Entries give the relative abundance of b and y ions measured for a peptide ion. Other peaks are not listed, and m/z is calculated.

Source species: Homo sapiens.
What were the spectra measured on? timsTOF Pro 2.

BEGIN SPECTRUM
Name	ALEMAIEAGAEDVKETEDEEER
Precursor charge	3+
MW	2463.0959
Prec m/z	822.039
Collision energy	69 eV
peak	Peak m/z	RA	Annotation
1	175.119	10	y1
2	185.128	38	b2
3	304.162	39	y2
4	314.171	100	b3
5	433.204	22	y3
6	445.212	17	b4
7	454.186	10	y7²⁺
8	516.249	24	b5
9	562.247	82	y4
10	582.754	29	y9²⁺
11	629.333	7	b6
12	632.289	25	y10²⁺
13	677.274	23	y5
14	689.802	18	y11²⁺
15	754.323	14	y12²⁺
16	758.375	10	b7
17	789.842	22	y13²⁺
18	806.316	7	y6
19	818.353	27	y14²⁺
20	853.871	81	y15²⁺
21	907.364	27	y7
22	918.393	25	y16²⁺
23	974.935	52	y17²⁺
24	1010.453	48	y18²⁺
25	1016.457	7	b19²⁺
26	1036.406	51	y8
27	1075.973	26	y19²⁺
28	1080.978	9	b20²⁺
29	1140.495	12	y20²⁺
30	1164.501	43	y9
31	1263.570	11	y10
32	1300.609	10	b13
33	1378.597	30	y11
34	1507.639	10	y12
35	1578.677	9	y13
36	1635.698	12	y14
37	1706.735	10	y15
38	1835.778	5	y16
39	1948.862	8	y17
END SPECTRUM

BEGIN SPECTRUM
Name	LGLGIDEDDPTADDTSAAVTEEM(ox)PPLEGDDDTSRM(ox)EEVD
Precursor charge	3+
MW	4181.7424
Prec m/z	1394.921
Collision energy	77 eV
peak	Peak m/z	RA	Annotation
1	233.113	6	y2
2	284.197	20	b3
3	341.218	30	b4
4	454.302	39	b5
5	569.329	10	b6
6	638.234	23	y5
7	698.372	10	b7
8	794.335	9	y6
9	813.399	13	b8
10	862.352	11	y15²⁺
11	881.367	16	y7
12	910.878	100	y16²⁺
13	928.426	25	b9
14	982.415	12	y8
15	984.396	12	y17²⁺
16	1025.479	18	b10
17	1048.917	11	y18²⁺
18	1097.442	2	y9
19	1113.438	19	y19²⁺
20	1126.526	6	b11
21	1163.962	9	y20²⁺
22	1197.563	24	b12
23	1212.469	5	y10
24	1213.496	13	y21²⁺
25	1249.015	13	y22²⁺
26	1284.534	14	y23²⁺
27	1312.590	9	b13
28	1327.495	9	y11
29	1378.573	2	y25²⁺
30	1384.517	17	y12
31	1427.617	6	b14
32	1436.087	12	y26²⁺
33	1493.600	14	y27²⁺
34	1513.559	10	y13
35	1528.665	3	b15
36	1529.119	8	y28²⁺
37	1579.643	5	y29²⁺
38	1615.697	15	b16
39	1626.644	9	y14
40	1628.169	7	y30²⁺
41	1685.683	15	y31²⁺
42	1686.734	9	b17
43	1723.696	9	y15
44	1757.771	8	b18
45	1773.265	2	b34²⁺
46	1820.749	17	y16
47	1856.840	7	b19
48	1911.304	8	b36²⁺
49	1957.887	7	b20
50	1967.784	9	y17
51	1975.826	7	b37²⁺
END SPECTRUM

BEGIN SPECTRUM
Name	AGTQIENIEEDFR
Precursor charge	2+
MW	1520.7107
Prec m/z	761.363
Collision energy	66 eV
peak	Peak m/z	RA	Annotation
1	175.119	10	y1
2	230.114	20	b3
3	322.187	100	y2
4	358.172	8	b4
5	437.214	12	y3
6	471.256	11	b5
7	566.257	24	y4
8	600.299	2	b6
9	695.299	34	y5
10	714.342	4	b7
11	808.384	15	y6
12	827.426	3	b8
13	922.427	31	y7
14	956.468	4	b9
15	1051.469	78	y8
16	1164.553	38	y9
17	1200.538	7	b11
18	1292.612	10	y10
19	1393.659	1	y11
20	1450.681	3	y12
END SPECTRUM

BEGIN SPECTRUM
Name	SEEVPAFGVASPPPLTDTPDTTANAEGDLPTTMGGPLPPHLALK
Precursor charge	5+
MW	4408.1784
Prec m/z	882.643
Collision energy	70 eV
peak	Peak m/z	RA	Annotation
1	217.082	67	b2
2	260.197	60	y2
3	331.234	15	y3
4	346.124	53	b3
5	444.318	39	y4
6	445.193	9	b4
7	581.377	47	y5
8	613.283	33	b6
9	678.430	28	y6
10	765.429	69	y15²⁺
11	775.482	100	y7
12	817.373	36	b8
13	821.971	48	y16²⁺
14	879.485	36	y17²⁺
15	888.567	38	y8
16	916.441	45	b9
17	972.517	16	y19²⁺
18	985.619	30	y9
19	1042.641	32	y10
20	1074.510	23	b11
21	1099.662	67	y11
22	1230.703	24	y12
23	1331.750	36	y13
24	1432.798	43	y14
25	1478.753	43	b15
26	1529.851	95	y15
27	1642.935	33	y16
28	1944.026	36	y19
END SPECTRUM

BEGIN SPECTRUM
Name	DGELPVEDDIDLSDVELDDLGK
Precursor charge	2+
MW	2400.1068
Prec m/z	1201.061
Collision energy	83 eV
peak	Peak m/z	RA	Annotation
1	302.098	94	b3
2	317.218	71	y3
3	415.182	44	b4
4	432.245	52	y4
5	547.272	83	y5
6	611.304	20	b6
7	660.356	100	y6
8	740.346	40	b7
9	789.399	21	y7
10	855.373	93	b8
11	888.467	49	y8
12	970.400	34	b9
13	1003.494	61	y9
14	1083.484	64	b10
15	1090.526	46	y10
16	1198.511	12	b11
17	1203.610	80	y11
18	1318.637	35	y12
19	1398.627	20	b13
20	1431.721	39	y13
21	1513.654	25	b14
22	1546.748	44	y14
23	1612.722	27	b15
24	1661.775	55	y15
25	1741.765	23	b16
26	1790.818	12	y16
27	1889.886	42	y17
28	1986.939	41	y18
END SPECTRUM

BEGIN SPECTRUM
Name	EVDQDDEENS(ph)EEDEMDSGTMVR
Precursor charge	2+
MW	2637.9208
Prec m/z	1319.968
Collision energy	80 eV
peak	Peak m/z	RA	Annotation
1	175.119	62	y1
2	274.187	56	y2
3	344.145	47	b3
4	405.228	53	y3
5	506.276	71	y4
6	563.297	100	y5
7	587.231	38	b5
8	650.329	51	y6
9	702.258	7	b6
10	765.356	42	y7
11	831.300	30	b7
12	896.396	40	y8
13	960.343	31	b8
14	1025.439	41	y9
15	1074.386	36	b9
16	1140.466	21	y10
17	1269.509	18	y11
18	1370.427	20	b11
19	1398.551	36	y12
20	1499.469	7	b12
21	1565.550	39	y13
22	1614.496	58	b13
23	1679.592	27	y14
24	1743.539	24	b14
25	1808.635	13	y15
26	1874.579	31	b15
27	1937.678	16	y16
28	1989.606	13	b16
END SPECTRUM

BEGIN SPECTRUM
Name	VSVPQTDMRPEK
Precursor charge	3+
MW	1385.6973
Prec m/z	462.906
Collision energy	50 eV
peak	Peak m/z	RA	Annotation
1	187.108	19	b2
2	276.155	45	y2
3	373.208	43	y3
4	529.309	46	y4
5	644.322	19	y11²⁺
6	660.350	100	y5
7	727.362	35	b7
8	775.377	37	y6
9	858.403	18	b8
10	876.424	57	y7
11	1004.483	43	y8
12	1101.536	27	y9
END SPECTRUM

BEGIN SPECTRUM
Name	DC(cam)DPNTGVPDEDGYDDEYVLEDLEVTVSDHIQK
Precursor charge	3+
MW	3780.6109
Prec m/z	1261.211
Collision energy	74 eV
peak	Peak m/z	RA	Annotation
1	488.145	10	b4
2	525.314	86	y4
3	640.341	78	y5
4	703.235	41	b6
5	727.373	80	y6
6	760.257	49	b7
7	813.423	78	y14²⁺
8	826.442	44	y7
9	859.325	52	b8
10	927.489	42	y8
11	1026.558	40	y9
12	1071.405	10	b10
13	1462.154	100	y25²⁺
14	1511.688	79	y26²⁺
15	1512.754	83	y13
16	1625.838	10	y14
17	1696.270	34	y30²⁺
18	1754.231	40	b31²⁺
END SPECTRUM

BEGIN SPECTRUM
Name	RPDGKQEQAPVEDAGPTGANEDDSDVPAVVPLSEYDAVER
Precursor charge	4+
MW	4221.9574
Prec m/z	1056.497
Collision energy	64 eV
peak	Peak m/z	RA	Annotation
1	304.162	41	y2
2	369.188	74	b3
3	474.267	89	y4
4	589.294	56	y5
5	589.788	52	y10²⁺
6	668.336	40	b12²⁺
7	752.357	73	y6
8	761.368	100	b14²⁺
9	772.901	72	y14²⁺
10	789.879	78	b15²⁺
11	811.406	43	b7
12	888.929	69	b17²⁺
13	968.432	72	y8
14	1010.501	57	b9
15	1081.516	56	y9
16	1178.569	85	y10
17	1277.637	62	y11
18	1290.558	35	b25²⁺
19	1340.092	72	b26²⁺
20	1473.671	39	b29²⁺
21	1523.205	77	b30²⁺
22	1544.796	30	y14
END SPECTRUM

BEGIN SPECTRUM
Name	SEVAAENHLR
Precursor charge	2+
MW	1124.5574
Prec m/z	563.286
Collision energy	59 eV
peak	Peak m/z	RA	Annotation
1	175.119	31	y1
2	217.082	28	b2
3	288.203	25	y2
4	316.150	19	b3
5	387.187	6	b4
6	425.262	17	y3
7	539.305	23	y4
8	587.267	22	b6
9	668.347	27	y5
10	739.385	50	y6
11	810.422	100	y7
12	909.490	20	y8
13	1038.533	16	y9
END SPECTRUM

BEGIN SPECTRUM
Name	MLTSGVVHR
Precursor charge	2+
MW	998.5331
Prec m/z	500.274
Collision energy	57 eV
peak	Peak m/z	RA	Annotation
1	245.132	100	b2
2	411.246	39	y3
3	510.315	11	y4
4	567.336	46	y5
5	654.368	46	y6
6	755.416	23	y7
7	868.500	86	y8
END SPECTRUM